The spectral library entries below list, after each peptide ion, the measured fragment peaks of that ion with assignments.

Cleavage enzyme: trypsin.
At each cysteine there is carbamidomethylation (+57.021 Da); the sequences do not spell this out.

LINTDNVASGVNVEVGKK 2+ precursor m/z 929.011
	add_peak(129.1021, 153) "y1-H2O"
	add_peak(136.0753, 78)
	add_peak(147.1123, 88) "y1"
	add_peak(175.1187, 78)
	add_peak(181.0964, 27)
	add_peak(185.1647, 26)
	add_peak(186.1237, 91) "internal GK"
	add_peak(188.1022, 47) "internal NT-CO"
	add_peak(199.1801, 285) "a2"
	add_peak(204.0869, 54)
	add_peak(216.0976, 129) "internal NT"
	add_peak(227.1746, 184) "b2"
	add_peak(228.1335, 26) "internal IN"
	add_peak(331.1236, 70) "internal NTD"
	add_peak(332.2285, 192) "y3"
	add_peak(341.2180, 149) "b3"
	add_peak(424.2540, 43) "b4-H2O"
	add_peak(430.1918, 26) "internal TDNV"
	add_peak(431.2964, 165) "y4"
	add_peak(442.2684, 42) "b4"
	add_peak(445.1652, 78) "internal NTDN"
	add_peak(527.2067, 72)
	add_peak(539.2763, 43) "b5-H2O"
	add_peak(544.2323, 124)
	add_peak(557.2939, 86) "b5"
	add_peak(560.3395, 205) "y5"
	add_peak(640.2912, 95)
	add_peak(654.3084, 62) "b6-NH3"
	add_peak(657.3159, 67)
	add_peak(659.4045, 57) "y6"
	add_peak(671.3322, 75) "b6"
	add_peak(711.3282, 56)
	add_peak(725.3802, 44)
	add_peak(753.3834, 111) "b7-NH3"
	add_peak(758.8997, 50) "y15^2"
	add_peak(770.4023, 128) "b7"
	add_peak(773.4504, 176) "y7"
	add_peak(799.3843, 49)
	add_peak(806.9152, 43) "y16-H2O^2"
	add_peak(807.4154, 78) "y16-NH3^2"
	add_peak(815.9225, 198) "y16^2"
	add_peak(824.4150, 51) "b8-NH3"
	add_peak(864.4164, 61)
	add_peak(872.4836, 73)
	add_peak(896.4439, 51)
	add_peak(896.9786, 74)
	add_peak(911.4583, 67)
	add_peak(919.9998, 85) "parent-H2O^2"
	add_peak(920.4973, 148) "parent-NH3^2"
	add_peak(1016.5727, 443) "y10"
	add_peak(1018.5626, 26)
	add_peak(1057.5098, 45)
	add_peak(1069.5989, 26) "y11-H2O"
	add_peak(1087.6080, 999) "y11"
	add_peak(1121.5338, 50)
	add_peak(1122.0386, 77)
	add_peak(1186.6783, 176) "y12"
	add_peak(1222.6016, 46)
	add_peak(1300.7212, 237) "y13"
	add_peak(1345.5249, 34)
	add_peak(1415.7467, 160) "y14"
	add_peak(1516.7946, 100) "y15"
	add_peak(1517.7778, 68)
	add_peak(1630.8375, 113) "y16"
Certainty: 0.99

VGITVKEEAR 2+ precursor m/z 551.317
	add_peak(84.0445, 70) "imm. E-H2O"
	add_peak(84.0813, 411) "imm. K-NH3"
	add_peak(86.0970, 999) "imm. L/I"
	add_peak(87.0559, 38)
	add_peak(101.0710, 48)
	add_peak(102.0553, 112) "imm. E"
	add_peak(110.0715, 241)
	add_peak(112.0875, 47) "imm. R-NH3"
	add_peak(120.0808, 138)
	add_peak(129.1022, 848) "a2"
	add_peak(130.0863, 127)
	add_peak(136.0757, 211)
	add_peak(143.1184, 156) "internal GI-CO"
	add_peak(147.1124, 296)
	add_peak(157.0972, 91) "b2"
	add_peak(171.1126, 110) "internal GI"
	add_peak(173.1288, 131) "internal TV-CO"
	add_peak(175.1193, 318) "y1"
	add_peak(183.1122, 85) "internal TV-H2O"
	add_peak(185.0920, 90)
	add_peak(186.0875, 80)
	add_peak(187.1438, 37) "internal IT-CO"
	add_peak(199.1797, 80)
	add_peak(201.1230, 193) "internal TV"
	add_peak(214.0535, 49)
	add_peak(215.1392, 47) "internal IT"
	add_peak(216.0513, 41)
	add_peak(216.0985, 106)
	add_peak(228.1334, 44)
	add_peak(233.1322, 35)
	add_peak(239.0941, 89)
	add_peak(240.0953, 102)
	add_peak(240.1354, 48)
	add_peak(246.1560, 176) "y2"
	add_peak(249.0901, 41)
	add_peak(251.0864, 91)
	add_peak(254.1508, 36)
	add_peak(288.2032, 202)
	add_peak(302.2982, 51)
	add_peak(353.2165, 106) "b4-H2O"
	add_peak(371.2273, 51) "b4"
	add_peak(416.7305, 210) "y7^2"
	add_peak(444.2548, 36)
	add_peak(473.2715, 81) "y8^2"
	add_peak(486.7826, 43)
	add_peak(501.7823, 275) "y9^2"
	add_peak(504.2391, 90) "y4"
	add_peak(534.9670, 46)
	add_peak(541.8170, 53)
	add_peak(542.3139, 153) "parent-H2O^2"
	add_peak(543.2852, 36)
	add_peak(632.3347, 270) "y5"
	add_peak(687.3414, 84)
	add_peak(703.3682, 84)
	add_peak(731.4029, 181) "y6"
	add_peak(746.3719, 39)
	add_peak(751.3386, 47)
	add_peak(752.3460, 90)
	add_peak(832.4493, 163) "y7"
	add_peak(849.4024, 41)
	add_peak(850.4058, 110)
	add_peak(851.4227, 40)
	add_peak(852.4138, 84)
	add_peak(974.4921, 51)
Certainty: 0.99

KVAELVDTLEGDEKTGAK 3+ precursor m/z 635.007
	add_peak(136.0755, 764)
	add_peak(143.1176, 144) "internal VA-CO"
	add_peak(147.1126, 429) "y1"
	add_peak(155.1176, 83)
	add_peak(171.1131, 159) "internal VA"
	add_peak(171.1490, 137)
	add_peak(173.0920, 142)
	add_peak(173.1284, 315)
	add_peak(175.1190, 459)
	add_peak(183.1126, 139)
	add_peak(183.1491, 207)
	add_peak(185.1646, 200)
	add_peak(186.1239, 196)
	add_peak(187.1076, 161) "internal VD-CO"
	add_peak(187.1435, 365) "internal TL-CO"
	add_peak(199.1798, 262)
	add_peak(200.1391, 280) "y2-H2O"
	add_peak(201.1240, 273) "y2-NH3"
	add_peak(215.1023, 143) "internal VD"
	add_peak(215.1389, 202) "internal TL"
	add_peak(216.0975, 122)
	add_peak(217.0813, 190) "internal DT"
	add_peak(233.1648, 205)
	add_peak(249.1597, 288)
	add_peak(376.2239, 97) "y4"
	add_peak(403.2072, 199) "y8^2"
	add_peak(413.2375, 81) "internal VAEL"
	add_peak(458.7191, 135) "y9-H2O^2"
	add_peak(467.7275, 83) "y9^2"
	add_peak(518.2661, 150)
	add_peak(520.2849, 391)
	add_peak(541.3345, 212) "b5"
	add_peak(602.2794, 314)
	add_peak(623.3028, 143) "y12-H2O^2"
	add_peak(629.3247, 207) "parent-NH3^3"
	add_peak(631.3481, 197)
	add_peak(633.3517, 172) "y6"
	add_peak(640.3988, 179) "b6"
	add_peak(681.8407, 144) "y13^2"
	add_peak(719.3931, 259)
	add_peak(738.3796, 196) "y14^2"
	add_peak(744.4325, 196)
	add_peak(746.8942, 104)
	add_peak(748.3776, 154) "y7"
	add_peak(755.4298, 299) "b7"
	add_peak(779.3730, 133)
	add_peak(796.3726, 130)
	add_peak(803.4079, 81)
	add_peak(805.4044, 999) "y8"
	add_peak(820.4202, 83)
	add_peak(838.4355, 508) "y16^2"
	add_peak(838.9164, 282)
	add_peak(856.4827, 393) "b8"
	add_peak(857.4693, 203)
	add_peak(894.4200, 159)
	add_peak(916.4418, 239) "y9-H2O"
	add_peak(917.4273, 139) "y9-NH3"
	add_peak(934.4452, 855) "y9"
	add_peak(955.5209, 155)
	add_peak(969.5571, 193) "b9"
	add_peak(1007.4272, 210)
	add_peak(1042.4584, 220)
	add_peak(1047.5229, 177) "y10"
	add_peak(1263.5933, 229) "y12"
Certainty: 0.99

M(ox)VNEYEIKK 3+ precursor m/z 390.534
	add_peak(84.0449, 86) "imm. E-H2O"
	add_peak(84.0812, 334) "imm. K-NH3"
	add_peak(86.0970, 526) "imm. L/I"
	add_peak(87.0558, 50) "imm. N"
	add_peak(100.0764, 52)
	add_peak(101.0715, 62)
	add_peak(102.0554, 185) "imm. E"
	add_peak(104.0533, 165) "imm. M"
	add_peak(110.0715, 65)
	add_peak(115.0865, 44)
	add_peak(120.0810, 216)
	add_peak(127.0869, 48)
	add_peak(129.1022, 627) "y1-H2O"
	add_peak(130.0864, 148) "y1-NH3"
	add_peak(136.0756, 756) "imm. Y"
	add_peak(143.1176, 58)
	add_peak(147.1125, 297) "y1"
	add_peak(149.0233, 999)
	add_peak(155.1175, 91)
	add_peak(157.1335, 185)
	add_peak(167.0339, 240)
	add_peak(173.1285, 104)
	add_peak(175.1188, 196)
	add_peak(194.6497, 101) "y3^2"
	add_peak(197.1276, 28)
	add_peak(199.1801, 85)
	add_peak(201.1239, 45)
	add_peak(204.1343, 50)
	add_peak(219.1158, 130) "a2"
	add_peak(219.1497, 93)
	add_peak(221.1281, 103)
	add_peak(223.1075, 204)
	add_peak(242.1857, 60)
	add_peak(244.0930, 43)
	add_peak(247.1100, 50) "b2"
	add_peak(272.1335, 51)
	add_peak(275.2075, 116) "y2"
	add_peak(297.1556, 48) "b3-CH4SO"
	add_peak(325.6653, 98)
	add_peak(340.7034, 55) "y5^2"
	add_peak(344.8504, 46)
	add_peak(355.0700, 46)
	add_peak(369.1999, 231) "parent-CH4SO^3"
	add_peak(381.2002, 123)
	add_peak(388.2943, 108) "y3"
	add_peak(396.2177, 62) "y6-H2O^2"
	add_peak(416.2973, 71)
	add_peak(426.1957, 151) "b4-CH4SO"
	add_peak(462.2455, 44) "y7^2"
	add_peak(473.2420, 102)
	add_peak(492.8006, 192)
	add_peak(499.3229, 61) "y4-H2O"
	add_peak(512.2909, 48)
	add_peak(517.3349, 86) "y4"
	add_peak(529.7894, 52)
	add_peak(530.3358, 99)
	add_peak(532.2661, 149)
	add_peak(549.3463, 79)
	add_peak(553.2706, 72)
	add_peak(580.3079, 76)
	add_peak(582.3028, 96)
	add_peak(589.2592, 54) "b5-CH4SO"
	add_peak(650.3226, 134)
	add_peak(653.3450, 44)
Certainty: 0.99

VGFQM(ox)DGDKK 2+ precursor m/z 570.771
	add_peak(84.0812, 459) "imm. K-NH3"
	add_peak(86.0970, 446)
	add_peak(101.0710, 64) "imm. Q"
	add_peak(104.0529, 57) "imm. M"
	add_peak(110.0717, 208)
	add_peak(112.0870, 62)
	add_peak(115.0870, 101)
	add_peak(120.0809, 587) "imm. F"
	add_peak(129.1022, 999) "a2"
	add_peak(130.0862, 231) "y1-NH3"
	add_peak(136.0755, 178)
	add_peak(147.1126, 611) "y1"
	add_peak(157.0966, 104) "b2"
	add_peak(175.1189, 256)
	add_peak(177.1020, 109)
	add_peak(218.1499, 54)
	add_peak(219.1488, 50)
	add_peak(223.1076, 283)
	add_peak(230.1492, 43)
	add_peak(260.1953, 121)
	add_peak(261.1564, 39)
	add_peak(265.1173, 38)
	add_peak(275.1735, 49)
	add_peak(275.2073, 348) "y2"
	add_peak(276.1330, 54) "internal FQ"
	add_peak(304.1652, 55) "b3"
	add_peak(311.1038, 115)
	add_peak(346.2095, 140)
	add_peak(357.2103, 37)
	add_peak(410.6781, 49) "y7-NH3^2"
	add_peak(419.1920, 103) "y7^2"
	add_peak(424.1894, 113)
	add_peak(435.1189, 42) "internal M(ox)DGD"
	add_peak(445.2291, 45)
	add_peak(447.2548, 61) "y4"
	add_peak(449.2245, 241)
	add_peak(460.7276, 56) "y8-CH4SO^2"
	add_peak(489.2342, 125) "y9-CH4SO^2"
	add_peak(492.7244, 231) "y8^2"
	add_peak(499.2692, 41)
	add_peak(506.3007, 267)
	add_peak(507.2949, 64)
	add_peak(521.2355, 369) "y9^2"
	add_peak(530.2556, 36)
	add_peak(538.2869, 59)
	add_peak(538.7727, 257) "parent-CH4SO^2"
	add_peak(554.2448, 56)
	add_peak(560.7803, 140)
	add_peak(561.2739, 204)
	add_peak(562.7641, 35)
	add_peak(563.2533, 145)
	add_peak(645.3273, 59)
	add_peak(709.3148, 165) "y6"
	add_peak(760.3791, 128)
	add_peak(782.3955, 57)
	add_peak(820.3450, 105) "y7-NH3"
	add_peak(837.3761, 65) "y7"
	add_peak(883.4510, 140)
	add_peak(888.4509, 38)
	add_peak(889.4323, 36)
	add_peak(897.4471, 49)
	add_peak(977.4698, 39) "y9-CH4SO"
	add_peak(1041.4729, 42) "y9"
	add_peak(1042.4707, 45) "y9 iso1"
Certainty: 0.99

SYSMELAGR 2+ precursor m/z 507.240
	add_peak(72.0814, 217)
	add_peak(74.0606, 47)
	add_peak(84.0450, 78) "imm. E-H2O"
	add_peak(84.0812, 223)
	add_peak(86.0969, 773) "imm. L/I"
	add_peak(87.0558, 66)
	add_peak(101.0712, 73)
	add_peak(102.0552, 99) "imm. E"
	add_peak(104.0530, 71) "imm. M"
	add_peak(110.0715, 103)
	add_peak(120.0809, 258)
	add_peak(129.1023, 397)
	add_peak(130.0860, 61)
	add_peak(133.0428, 18)
	add_peak(136.0755, 307) "imm. Y"
	add_peak(143.0815, 54)
	add_peak(143.1176, 58)
	add_peak(147.1126, 131)
	add_peak(157.1336, 82) "internal LA-CO"
	add_peak(158.0921, 43) "y1-NH3"
	add_peak(159.0764, 29)
	add_peak(169.1324, 25)
	add_peak(171.1126, 55)
	add_peak(173.1283, 35)
	add_peak(175.1189, 204) "y1"
	add_peak(178.0859, 44)
	add_peak(185.1286, 30) "internal LA"
	add_peak(185.1642, 39)
	add_peak(186.0873, 62)
	add_peak(187.1440, 158)
	add_peak(191.0843, 44) "internal SM-CO"
	add_peak(197.1281, 43)
	add_peak(199.1802, 91)
	add_peak(200.1393, 28)
	add_peak(201.1232, 58)
	add_peak(205.0971, 44)
	add_peak(207.1134, 19)
	add_peak(215.1383, 101)
	add_peak(219.0789, 43) "internal SM"
	add_peak(223.1075, 999) "a2"
	add_peak(227.0660, 28)
	add_peak(227.1750, 30)
	add_peak(229.1180, 30)
	add_peak(232.1397, 40) "y2"
	add_peak(251.1022, 233) "b2"
	add_peak(303.1770, 83) "y3"
	add_peak(320.1240, 61) "b3-H2O"
	add_peak(337.1502, 33)
	add_peak(338.1342, 111) "b3"
	add_peak(348.1228, 28) "internal SME"
	add_peak(414.2228, 113)
	add_peak(416.2610, 163) "y4"
	add_peak(420.9919, 18)
	add_peak(525.2445, 43)
	add_peak(545.3045, 184) "y5"
	add_peak(556.3080, 42)
	add_peak(614.2925, 61)
	add_peak(676.3416, 117) "y6"
	add_peak(734.3887, 31)
	add_peak(735.3670, 34)
	add_peak(745.3632, 32) "y7-H2O"
	add_peak(763.3761, 523) "y7"
	add_peak(798.3690, 35)
	add_peak(827.4347, 18)
Certainty: 0.99